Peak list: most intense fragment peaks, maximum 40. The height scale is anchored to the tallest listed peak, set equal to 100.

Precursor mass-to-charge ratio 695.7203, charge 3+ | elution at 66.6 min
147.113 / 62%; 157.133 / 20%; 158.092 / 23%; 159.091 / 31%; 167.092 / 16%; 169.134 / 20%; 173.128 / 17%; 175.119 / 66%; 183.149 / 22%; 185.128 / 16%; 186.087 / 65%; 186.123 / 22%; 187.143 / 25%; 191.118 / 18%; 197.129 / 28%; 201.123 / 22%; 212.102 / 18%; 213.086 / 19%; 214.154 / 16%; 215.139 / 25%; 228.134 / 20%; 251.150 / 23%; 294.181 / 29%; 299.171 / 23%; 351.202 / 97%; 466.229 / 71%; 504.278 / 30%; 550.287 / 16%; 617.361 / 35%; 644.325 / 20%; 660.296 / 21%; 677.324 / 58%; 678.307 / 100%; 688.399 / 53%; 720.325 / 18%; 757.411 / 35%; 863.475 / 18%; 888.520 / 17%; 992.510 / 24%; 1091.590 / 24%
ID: (cam)-LSEKELPLTESLALTIDR (15%); or LSEK(cam)ELPLTESLALTIDR (15%); or LSE(cam)KELPLTESLALTIDR (5%); or LSEKE(cam)LPLTESLALTIDR (5%)
Too few site-determining ions to place the modification firmly.
What each peak is for the leading candidate: 175.12 y1 | 504.28 y4 | 617.36 y5 | 688.40 y6 | 888.52 y8 | 644.33 b5 | 757.41 b6 | 158.09 y1-NH3

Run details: The biological material was derived from Escherichia coli. Digestion of the proteins employed trypsin. The peptide ions were fragmented by HCD; the mass spectrometer was Q Exactive.